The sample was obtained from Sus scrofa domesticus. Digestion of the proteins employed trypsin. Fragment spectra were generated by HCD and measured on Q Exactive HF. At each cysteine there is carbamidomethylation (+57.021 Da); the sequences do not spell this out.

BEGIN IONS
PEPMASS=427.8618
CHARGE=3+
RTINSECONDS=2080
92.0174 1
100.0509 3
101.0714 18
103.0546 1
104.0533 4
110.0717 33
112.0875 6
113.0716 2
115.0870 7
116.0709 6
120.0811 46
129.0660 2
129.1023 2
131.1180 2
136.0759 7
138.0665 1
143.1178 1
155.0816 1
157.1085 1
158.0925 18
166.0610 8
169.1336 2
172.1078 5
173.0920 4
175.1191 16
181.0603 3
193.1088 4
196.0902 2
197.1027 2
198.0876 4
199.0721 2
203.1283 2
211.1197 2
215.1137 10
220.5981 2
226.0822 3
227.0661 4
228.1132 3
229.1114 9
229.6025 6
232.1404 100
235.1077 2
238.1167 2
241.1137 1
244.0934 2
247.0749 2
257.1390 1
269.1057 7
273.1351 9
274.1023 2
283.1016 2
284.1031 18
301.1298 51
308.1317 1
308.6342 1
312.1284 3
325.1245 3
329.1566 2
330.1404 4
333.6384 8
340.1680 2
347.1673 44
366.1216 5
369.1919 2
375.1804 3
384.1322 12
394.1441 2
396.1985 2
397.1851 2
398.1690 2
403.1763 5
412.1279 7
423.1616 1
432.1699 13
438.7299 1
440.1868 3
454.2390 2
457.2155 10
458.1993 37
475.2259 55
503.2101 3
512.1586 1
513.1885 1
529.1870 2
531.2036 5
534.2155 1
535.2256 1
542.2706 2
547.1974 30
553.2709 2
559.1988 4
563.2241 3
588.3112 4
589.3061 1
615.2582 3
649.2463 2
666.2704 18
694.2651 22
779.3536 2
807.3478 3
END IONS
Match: YHMDFLQDGR (99%)
Mods: none
Mass error: +2.2 ppm
Intensity explained: 77%
Bonds covered: 8 of 9
Observed mass: 1280.564 Da
Stretches of unproven order: Y1-H2
Fragment matches: 175.1191 = y1+, 232.1404 = y2+, 347.1673 = y3+, 475.2259 = y4+, 238.1167 = y4++, 588.3112 = y5+, 301.1298 = b2+, 432.1699 = b3+, 547.1974 = b4+, 274.1023 = b4++, 694.2651 = b5+, 807.3478 = b6+, 157.1085 = y1-H2O+, 158.0925 = y1-NH3+, 215.1137 = y2-NH3+, 329.1566 = y3-H2O+, 330.1404 = y3-NH3+, 457.2155 = y4-H2O+, 458.1993 = y4-NH3+, 229.1114 = y4-H2O++, 229.6025 = y4-NH3++, 529.1870 = b4-H2O+, 273.1351 = a2+, 666.2704 = a5+, 779.3536 = a6+, 241.1137 = int HM-CO, 244.0934 = int QD, 247.0749 = int MD, 269.1057 = int HM, 384.1322 = int HMD, 394.1441 = int MDF, 531.2036 = int HMDF, 101.0714 = imm Q, 104.0533 = imm M, 110.0717 = imm H, 112.0875 = imm R-NH3, 120.0811 = imm F, 136.0759 = imm Y